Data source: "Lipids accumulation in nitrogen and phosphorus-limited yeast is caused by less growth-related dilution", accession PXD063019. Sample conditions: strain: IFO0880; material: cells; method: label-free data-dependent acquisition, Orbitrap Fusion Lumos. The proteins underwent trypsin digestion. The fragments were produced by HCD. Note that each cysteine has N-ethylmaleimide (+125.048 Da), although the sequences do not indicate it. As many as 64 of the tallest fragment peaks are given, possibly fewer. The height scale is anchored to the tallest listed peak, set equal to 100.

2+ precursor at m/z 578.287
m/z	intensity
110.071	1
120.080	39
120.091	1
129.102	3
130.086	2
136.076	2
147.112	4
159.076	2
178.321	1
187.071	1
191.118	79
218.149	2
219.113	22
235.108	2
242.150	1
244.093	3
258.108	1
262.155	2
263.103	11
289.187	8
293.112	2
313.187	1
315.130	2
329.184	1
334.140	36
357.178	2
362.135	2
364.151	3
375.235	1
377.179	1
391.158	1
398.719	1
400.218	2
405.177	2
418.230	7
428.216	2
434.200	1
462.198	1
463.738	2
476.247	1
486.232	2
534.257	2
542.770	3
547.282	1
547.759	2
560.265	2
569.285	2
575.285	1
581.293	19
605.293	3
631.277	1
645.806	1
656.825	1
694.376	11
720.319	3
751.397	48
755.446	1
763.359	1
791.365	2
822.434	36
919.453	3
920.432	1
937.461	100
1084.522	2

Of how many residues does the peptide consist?
It contains 11 residues.

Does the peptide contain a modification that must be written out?
None to report.

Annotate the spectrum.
{"147.112": "y1", "218.149": "y2", "289.187": "y3", "418.230": "y4", "581.293": "y5", "694.376": "y6", "751.397": "y7", "822.434": "y8", "937.461": "y9", "1084.522": "y10", "542.770": "y10++", "219.113": "b2", "334.140": "b3", "405.177": "b4", "462.198": "b5", "575.285": "b6", "129.102": "y1-H2O", "130.086": "y1-NH3", "400.218": "y4-H2O", "919.453": "y9-H2O", "534.257": "y10-NH3++", "191.118": "a2", "377.179": "a4", "434.200": "a5", "569.285": "parent-H2O++", "159.076": "internal-DA-CO", "187.071": "internal-DA", "235.108": "internal-FD-CO", "242.150": "internal-AGL", "244.093": "internal-DAG", "263.103": "internal-FD", "293.112": "internal-YE", "357.178": "internal-DAGL", "364.151": "internal-YEA", "391.158": "internal-FDAG", "120.080": "F immonium", "136.076": "Y immonium"}

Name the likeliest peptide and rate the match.
AFDAGLYEAAK, very high, 99%

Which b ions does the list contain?
b2, b3, b4, b5 and b6.

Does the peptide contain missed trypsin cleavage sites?
There are none.